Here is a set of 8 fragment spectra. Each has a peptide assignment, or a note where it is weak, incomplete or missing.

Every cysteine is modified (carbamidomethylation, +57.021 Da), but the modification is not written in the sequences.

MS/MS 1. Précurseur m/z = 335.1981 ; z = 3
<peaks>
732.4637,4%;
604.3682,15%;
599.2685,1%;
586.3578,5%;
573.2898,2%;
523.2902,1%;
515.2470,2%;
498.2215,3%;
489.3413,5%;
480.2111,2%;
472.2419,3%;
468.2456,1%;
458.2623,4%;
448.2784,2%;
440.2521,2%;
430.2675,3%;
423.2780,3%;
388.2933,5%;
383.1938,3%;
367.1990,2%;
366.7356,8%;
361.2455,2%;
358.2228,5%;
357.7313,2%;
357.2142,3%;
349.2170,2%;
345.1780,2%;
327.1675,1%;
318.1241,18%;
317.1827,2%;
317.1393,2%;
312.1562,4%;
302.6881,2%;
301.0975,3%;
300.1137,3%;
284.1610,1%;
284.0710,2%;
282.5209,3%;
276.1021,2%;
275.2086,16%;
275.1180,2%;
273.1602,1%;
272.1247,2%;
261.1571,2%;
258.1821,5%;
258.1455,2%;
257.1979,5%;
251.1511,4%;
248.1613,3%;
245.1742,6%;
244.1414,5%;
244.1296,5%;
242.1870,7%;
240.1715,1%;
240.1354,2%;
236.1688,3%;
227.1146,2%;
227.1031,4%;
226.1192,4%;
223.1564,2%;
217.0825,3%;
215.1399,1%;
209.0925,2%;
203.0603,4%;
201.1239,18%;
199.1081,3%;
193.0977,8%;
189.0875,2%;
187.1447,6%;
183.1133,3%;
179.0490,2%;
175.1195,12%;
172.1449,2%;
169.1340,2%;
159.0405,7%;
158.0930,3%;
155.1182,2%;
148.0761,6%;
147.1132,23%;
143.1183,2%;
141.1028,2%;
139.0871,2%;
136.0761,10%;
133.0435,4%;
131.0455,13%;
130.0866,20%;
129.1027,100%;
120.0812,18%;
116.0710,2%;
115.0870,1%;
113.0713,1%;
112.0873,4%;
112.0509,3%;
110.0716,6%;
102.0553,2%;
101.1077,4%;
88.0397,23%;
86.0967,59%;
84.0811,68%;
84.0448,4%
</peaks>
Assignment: (ac)-DLKDTIKK isolated at M+1 [strong, 90%]
Annotated peaks:
84.0811,K-NH3 immonium
86.0967,L/I immonium
88.0397,D immonium
101.1077,K immonium
129.1027,y1-H2O
130.0866,y1-NH3
147.1132,y1
236.1688,y4-H2O(2+)
245.1742,y4(2+)
257.1979,y2-H2O
258.1821,y2-NH3
275.2086,y2
282.5209,y7(3+)
302.6881,y5(2+)
327.1675,internal-KDT-H2O
345.1780,internal-KDT
357.2142,internal-LKD
357.7313,y6-H2O(2+)
358.2228,y6-NH3(2+)
366.7356,y6(2+)
388.2933,y3
423.2780,y7(2+)
458.2623,internal-LKDT
489.3413,y4
586.3578,y5-H2O
604.3682,y5
732.4637,y6

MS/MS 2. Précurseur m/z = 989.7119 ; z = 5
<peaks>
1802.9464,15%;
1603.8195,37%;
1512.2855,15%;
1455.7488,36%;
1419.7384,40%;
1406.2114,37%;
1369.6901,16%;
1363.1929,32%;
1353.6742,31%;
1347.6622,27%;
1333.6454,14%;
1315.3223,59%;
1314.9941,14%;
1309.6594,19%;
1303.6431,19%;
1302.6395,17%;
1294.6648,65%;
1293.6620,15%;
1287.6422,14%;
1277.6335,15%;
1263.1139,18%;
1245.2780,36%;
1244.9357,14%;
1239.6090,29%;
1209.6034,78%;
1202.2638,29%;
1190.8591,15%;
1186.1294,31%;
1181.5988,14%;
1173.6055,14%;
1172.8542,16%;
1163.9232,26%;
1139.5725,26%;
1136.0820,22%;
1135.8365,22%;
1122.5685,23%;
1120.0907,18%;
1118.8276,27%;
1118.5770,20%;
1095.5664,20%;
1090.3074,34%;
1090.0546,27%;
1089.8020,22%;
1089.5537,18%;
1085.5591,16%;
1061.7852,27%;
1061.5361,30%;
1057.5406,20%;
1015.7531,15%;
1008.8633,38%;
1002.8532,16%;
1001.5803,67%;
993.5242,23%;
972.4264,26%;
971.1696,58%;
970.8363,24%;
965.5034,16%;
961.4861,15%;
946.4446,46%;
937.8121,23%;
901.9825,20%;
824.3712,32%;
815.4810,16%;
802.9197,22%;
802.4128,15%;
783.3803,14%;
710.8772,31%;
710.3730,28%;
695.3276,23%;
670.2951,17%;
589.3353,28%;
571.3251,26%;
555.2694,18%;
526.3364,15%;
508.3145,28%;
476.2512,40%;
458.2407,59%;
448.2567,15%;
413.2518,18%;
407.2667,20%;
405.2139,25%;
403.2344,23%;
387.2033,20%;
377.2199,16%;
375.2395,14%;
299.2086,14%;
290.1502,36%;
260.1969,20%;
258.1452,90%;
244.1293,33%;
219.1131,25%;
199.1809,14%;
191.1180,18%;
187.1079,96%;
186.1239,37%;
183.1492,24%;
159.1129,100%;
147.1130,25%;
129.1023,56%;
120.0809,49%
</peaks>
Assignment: no peptide assigned

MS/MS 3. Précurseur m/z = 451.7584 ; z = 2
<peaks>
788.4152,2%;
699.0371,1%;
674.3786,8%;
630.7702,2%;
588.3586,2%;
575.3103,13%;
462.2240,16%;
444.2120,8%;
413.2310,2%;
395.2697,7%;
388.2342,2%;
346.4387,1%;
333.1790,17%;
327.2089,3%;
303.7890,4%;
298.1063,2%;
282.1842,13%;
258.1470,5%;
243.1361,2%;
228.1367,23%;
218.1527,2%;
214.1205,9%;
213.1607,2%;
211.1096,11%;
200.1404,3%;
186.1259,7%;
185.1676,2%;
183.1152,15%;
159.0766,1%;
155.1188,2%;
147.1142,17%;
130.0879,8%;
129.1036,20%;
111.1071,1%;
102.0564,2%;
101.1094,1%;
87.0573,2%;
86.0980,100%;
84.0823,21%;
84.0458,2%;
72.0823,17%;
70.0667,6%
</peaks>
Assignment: INVELAN(deam)K isolated at M+1 [strong, 90%] / INVLEAN(deam)K isolated at M+1 [very weak, 5%]
The order of two neighbouring residues is in doubt.
Annotated peaks under the best match:
72.0823,V immonium
84.0458,E-H2O immonium
84.0823,K-NH3 immonium
86.0980,L/I immonium
87.0573,N immonium
101.1094,K immonium
102.0564,E immonium
129.1036,y1-H2O
130.0879,y1-NH3
147.1142,y1
186.1259,internal-NV-CO
200.1404,a2
211.1096,b2-NH3
214.1205,internal-NV
228.1367,b2
243.1361,internal-EL
327.2089,b3
333.1790,y3
575.3103,y5
674.3786,y6
788.4152,y7

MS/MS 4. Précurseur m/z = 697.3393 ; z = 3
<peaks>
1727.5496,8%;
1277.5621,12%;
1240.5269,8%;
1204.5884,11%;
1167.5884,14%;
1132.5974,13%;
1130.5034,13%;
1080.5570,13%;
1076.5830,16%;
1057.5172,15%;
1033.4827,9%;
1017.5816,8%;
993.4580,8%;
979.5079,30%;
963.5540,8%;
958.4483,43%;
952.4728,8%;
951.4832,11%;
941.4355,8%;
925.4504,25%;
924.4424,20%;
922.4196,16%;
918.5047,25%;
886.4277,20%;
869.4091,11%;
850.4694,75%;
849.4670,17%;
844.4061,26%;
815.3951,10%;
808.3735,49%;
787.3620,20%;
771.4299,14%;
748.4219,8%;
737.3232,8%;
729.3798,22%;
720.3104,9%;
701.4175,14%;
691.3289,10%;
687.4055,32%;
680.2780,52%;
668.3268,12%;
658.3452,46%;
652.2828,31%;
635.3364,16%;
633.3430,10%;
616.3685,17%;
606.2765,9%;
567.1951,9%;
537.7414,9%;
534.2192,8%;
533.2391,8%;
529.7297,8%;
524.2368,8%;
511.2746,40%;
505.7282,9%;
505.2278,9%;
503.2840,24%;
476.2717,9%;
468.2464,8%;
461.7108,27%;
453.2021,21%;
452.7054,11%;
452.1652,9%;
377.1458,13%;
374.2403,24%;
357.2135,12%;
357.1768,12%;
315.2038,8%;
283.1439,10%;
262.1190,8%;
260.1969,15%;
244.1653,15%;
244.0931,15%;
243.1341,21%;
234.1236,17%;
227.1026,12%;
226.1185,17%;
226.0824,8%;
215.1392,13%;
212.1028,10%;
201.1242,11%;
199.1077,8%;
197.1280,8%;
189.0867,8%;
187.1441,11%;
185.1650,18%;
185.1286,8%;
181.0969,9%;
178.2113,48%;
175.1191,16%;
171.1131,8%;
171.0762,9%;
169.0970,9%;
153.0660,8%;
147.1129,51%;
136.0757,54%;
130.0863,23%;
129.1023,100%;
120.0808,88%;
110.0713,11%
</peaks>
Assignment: no reliable match

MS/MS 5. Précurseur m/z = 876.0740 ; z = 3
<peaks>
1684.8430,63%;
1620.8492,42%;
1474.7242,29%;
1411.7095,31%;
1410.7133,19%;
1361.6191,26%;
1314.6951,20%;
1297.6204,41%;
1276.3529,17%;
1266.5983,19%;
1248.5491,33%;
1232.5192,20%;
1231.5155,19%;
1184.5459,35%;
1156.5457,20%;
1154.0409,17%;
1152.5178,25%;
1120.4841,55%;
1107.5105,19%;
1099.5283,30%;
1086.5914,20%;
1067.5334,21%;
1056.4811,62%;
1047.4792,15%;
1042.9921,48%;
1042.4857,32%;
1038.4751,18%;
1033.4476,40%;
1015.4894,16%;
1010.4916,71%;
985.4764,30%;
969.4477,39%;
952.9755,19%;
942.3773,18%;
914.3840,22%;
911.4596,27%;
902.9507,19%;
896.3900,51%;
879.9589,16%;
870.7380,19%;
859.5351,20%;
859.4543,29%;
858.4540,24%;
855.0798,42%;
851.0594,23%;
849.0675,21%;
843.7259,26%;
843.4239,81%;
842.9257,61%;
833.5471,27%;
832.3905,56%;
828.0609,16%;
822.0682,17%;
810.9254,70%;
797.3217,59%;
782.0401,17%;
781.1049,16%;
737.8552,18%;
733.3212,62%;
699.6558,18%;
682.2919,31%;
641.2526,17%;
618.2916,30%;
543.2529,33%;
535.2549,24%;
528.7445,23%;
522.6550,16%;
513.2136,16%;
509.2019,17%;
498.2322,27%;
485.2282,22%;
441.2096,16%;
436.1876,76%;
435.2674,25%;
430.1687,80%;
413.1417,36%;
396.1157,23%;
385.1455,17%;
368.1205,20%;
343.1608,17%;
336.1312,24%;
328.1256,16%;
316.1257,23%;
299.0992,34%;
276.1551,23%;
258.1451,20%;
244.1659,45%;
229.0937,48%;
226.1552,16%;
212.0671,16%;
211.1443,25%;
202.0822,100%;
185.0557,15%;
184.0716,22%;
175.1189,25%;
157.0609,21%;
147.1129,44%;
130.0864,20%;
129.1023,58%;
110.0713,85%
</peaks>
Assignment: SNNNIN(deam)M(ox)HPIILQSHVDM(ox)VCEK [very strong, 99%]
Annotated peaks:
110.0713,H immonium
129.1023,y1-H2O
130.0864,y1-NH3
147.1129,y1
184.0716,b2-H2O
185.0557,b2-NH3
202.0822,b2
211.1443,internal-PI
229.0937,internal-NN
258.1451,y2-H2O
276.1551,y2
299.0992,b3-NH3
316.1257,b3
343.1608,internal-NIN(deam)
413.1417,b4-NH3
430.1687,b4
436.1876,y3
513.2136,internal-IN(deam)M(ox)H
535.2549,y4
543.2529,b5
618.2916,y5-CH4SO
641.2526,b6-NH3
682.2919,y5
733.3212,y6-CH4SO
737.8552,y12(2+)
797.3217,y6
810.9254,y14-CH4SO(2+)
832.3905,y7-CH4SO
842.9257,y14(2+)
843.4239,y14(2+)+i
896.3900,y7
902.9507,y15-NH3(2+)
911.4596,y15(2+)
914.3840,a8
942.3773,b8
969.4477,y8-CH4SO
1010.4916,y17-CH4SO(2+)
1033.4476,y8
1042.4857,y17(2+)
1042.9921,y17(2+)+i
1056.4811,y9-CH4SO
1120.4841,y9
1152.5178,b10
1184.5459,y10-CH4SO
1231.5155,y10-NH3
1232.5192,y10-NH3+i
1248.5491,y10
1297.6204,y11-CH4SO
1314.6951,b12-CH4SO
1361.6191,y11
1410.7133,y12-CH4SO
1411.7095,y12-CH4SO+i
1474.7242,y12
1620.8492,y14-CH4SO
1684.8430,y14

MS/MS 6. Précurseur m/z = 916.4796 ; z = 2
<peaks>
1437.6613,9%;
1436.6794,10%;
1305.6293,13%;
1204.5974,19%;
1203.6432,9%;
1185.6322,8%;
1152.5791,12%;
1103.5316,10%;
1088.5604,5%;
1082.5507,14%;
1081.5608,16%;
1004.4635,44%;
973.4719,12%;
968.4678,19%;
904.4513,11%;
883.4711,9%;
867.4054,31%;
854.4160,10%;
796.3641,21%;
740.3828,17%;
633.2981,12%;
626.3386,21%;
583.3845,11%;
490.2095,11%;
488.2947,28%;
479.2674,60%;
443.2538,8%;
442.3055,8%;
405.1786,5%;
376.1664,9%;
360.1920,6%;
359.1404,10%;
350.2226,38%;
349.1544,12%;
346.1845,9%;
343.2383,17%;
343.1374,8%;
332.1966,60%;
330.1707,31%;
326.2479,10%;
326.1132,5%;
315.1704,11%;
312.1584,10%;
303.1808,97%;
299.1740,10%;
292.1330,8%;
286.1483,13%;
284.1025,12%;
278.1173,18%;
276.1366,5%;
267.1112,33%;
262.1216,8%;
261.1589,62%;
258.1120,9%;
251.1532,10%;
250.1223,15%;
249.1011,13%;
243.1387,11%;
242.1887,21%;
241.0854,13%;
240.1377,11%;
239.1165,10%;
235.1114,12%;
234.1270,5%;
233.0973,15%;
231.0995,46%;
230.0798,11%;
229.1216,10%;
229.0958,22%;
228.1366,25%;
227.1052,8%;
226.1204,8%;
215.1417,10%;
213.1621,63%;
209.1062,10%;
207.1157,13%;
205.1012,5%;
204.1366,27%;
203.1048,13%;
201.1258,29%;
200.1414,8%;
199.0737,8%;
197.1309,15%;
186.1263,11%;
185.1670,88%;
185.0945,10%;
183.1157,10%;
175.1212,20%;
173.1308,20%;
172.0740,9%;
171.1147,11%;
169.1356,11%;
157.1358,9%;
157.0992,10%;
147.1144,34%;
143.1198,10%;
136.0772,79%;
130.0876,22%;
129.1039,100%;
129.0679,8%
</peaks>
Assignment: none found

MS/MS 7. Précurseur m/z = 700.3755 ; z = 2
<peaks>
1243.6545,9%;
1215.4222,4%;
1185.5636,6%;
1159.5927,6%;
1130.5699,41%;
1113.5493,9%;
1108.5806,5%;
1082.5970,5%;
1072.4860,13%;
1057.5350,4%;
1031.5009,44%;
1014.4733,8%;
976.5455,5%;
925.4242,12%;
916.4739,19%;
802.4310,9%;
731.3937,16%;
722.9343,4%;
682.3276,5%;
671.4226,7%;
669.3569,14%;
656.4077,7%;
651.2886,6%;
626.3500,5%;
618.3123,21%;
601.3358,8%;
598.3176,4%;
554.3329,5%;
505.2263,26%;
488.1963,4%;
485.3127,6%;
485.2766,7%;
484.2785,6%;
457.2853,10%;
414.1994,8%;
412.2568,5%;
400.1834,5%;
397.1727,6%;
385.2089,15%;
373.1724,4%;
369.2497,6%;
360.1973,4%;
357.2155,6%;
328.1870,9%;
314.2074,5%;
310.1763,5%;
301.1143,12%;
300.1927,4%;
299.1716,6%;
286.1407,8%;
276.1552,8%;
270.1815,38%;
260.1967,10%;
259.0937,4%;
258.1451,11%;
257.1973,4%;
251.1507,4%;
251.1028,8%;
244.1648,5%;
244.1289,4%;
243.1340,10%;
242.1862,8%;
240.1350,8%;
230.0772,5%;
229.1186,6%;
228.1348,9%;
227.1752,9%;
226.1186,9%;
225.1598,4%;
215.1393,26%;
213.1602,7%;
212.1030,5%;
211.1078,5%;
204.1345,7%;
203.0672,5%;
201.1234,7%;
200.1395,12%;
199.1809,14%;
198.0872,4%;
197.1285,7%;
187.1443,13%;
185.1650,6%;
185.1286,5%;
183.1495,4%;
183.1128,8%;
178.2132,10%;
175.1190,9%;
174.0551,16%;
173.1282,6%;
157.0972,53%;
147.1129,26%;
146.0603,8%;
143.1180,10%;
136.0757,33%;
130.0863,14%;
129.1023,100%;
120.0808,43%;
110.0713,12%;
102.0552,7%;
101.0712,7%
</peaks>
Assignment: (ac)-IIVDNALINDEK isolated at M+1 [strong, 90%]
Annotated peaks:
102.0552,E immonium
129.1023,y1-H2O
130.0863,y1-NH3
147.1129,y1
258.1451,y2-H2O
276.1552,y2
299.1716,internal-NAL
301.1143,internal-DNA
328.1870,internal-IVD
373.1724,y3-H2O
400.1834,internal-VDNA
412.2568,internal-NALI
414.1994,internal-DNAL
488.1963,y4-NH3
505.2263,y4
618.3123,y5
731.3937,y6
802.4310,y7
916.4739,y8
1014.4733,y9-NH3
1031.5009,y9
1113.5493,y10-NH3
1130.5699,y10
1243.6545,y11

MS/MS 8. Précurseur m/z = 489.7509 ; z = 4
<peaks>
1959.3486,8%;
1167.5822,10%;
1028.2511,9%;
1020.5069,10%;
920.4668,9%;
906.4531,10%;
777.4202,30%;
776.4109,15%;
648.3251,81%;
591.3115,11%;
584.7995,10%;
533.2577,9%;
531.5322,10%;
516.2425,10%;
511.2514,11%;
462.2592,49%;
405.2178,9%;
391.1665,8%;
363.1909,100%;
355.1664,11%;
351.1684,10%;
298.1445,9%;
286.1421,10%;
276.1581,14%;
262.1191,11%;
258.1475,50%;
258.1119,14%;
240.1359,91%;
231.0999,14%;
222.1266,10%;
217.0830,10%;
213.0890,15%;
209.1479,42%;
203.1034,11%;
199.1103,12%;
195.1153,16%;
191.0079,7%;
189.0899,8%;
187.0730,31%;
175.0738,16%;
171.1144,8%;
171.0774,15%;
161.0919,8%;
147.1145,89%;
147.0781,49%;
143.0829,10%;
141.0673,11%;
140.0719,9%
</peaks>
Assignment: unknown

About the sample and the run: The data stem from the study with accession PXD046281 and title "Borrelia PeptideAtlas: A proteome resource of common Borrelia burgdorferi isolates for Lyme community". This one is from Borreliella burgdorferi.